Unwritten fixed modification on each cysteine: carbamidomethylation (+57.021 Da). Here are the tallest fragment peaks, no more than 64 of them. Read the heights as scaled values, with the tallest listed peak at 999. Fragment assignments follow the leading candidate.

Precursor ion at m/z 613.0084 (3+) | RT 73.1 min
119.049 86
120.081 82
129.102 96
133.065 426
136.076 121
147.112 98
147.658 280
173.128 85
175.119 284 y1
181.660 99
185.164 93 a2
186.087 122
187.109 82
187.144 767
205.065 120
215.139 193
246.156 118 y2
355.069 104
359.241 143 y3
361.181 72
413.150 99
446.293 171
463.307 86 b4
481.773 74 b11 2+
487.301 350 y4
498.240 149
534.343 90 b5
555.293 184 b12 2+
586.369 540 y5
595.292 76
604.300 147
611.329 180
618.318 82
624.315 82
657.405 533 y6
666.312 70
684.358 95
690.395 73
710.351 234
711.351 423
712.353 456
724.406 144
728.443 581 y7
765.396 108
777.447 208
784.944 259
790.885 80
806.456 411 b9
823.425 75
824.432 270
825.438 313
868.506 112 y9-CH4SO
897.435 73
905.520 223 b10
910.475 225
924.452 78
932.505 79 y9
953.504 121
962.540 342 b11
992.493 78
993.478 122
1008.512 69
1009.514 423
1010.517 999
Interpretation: VLIHAGTGGVGM(ox)AAVQLAR (0.99)
Modifications: oxidation on M12
Monoisotopic mass: 1836.0040 Da
Mass error: -0.3 ppm
Matched intensity: 32%
Measured neutral mass: 1836.003 Da

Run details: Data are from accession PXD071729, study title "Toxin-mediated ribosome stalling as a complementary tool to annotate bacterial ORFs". The material is from Mycobacterium tuberculosis H37Rv. The digest was prepared with trypsin. Mass spectrometer used: Orbitrap Eclipse.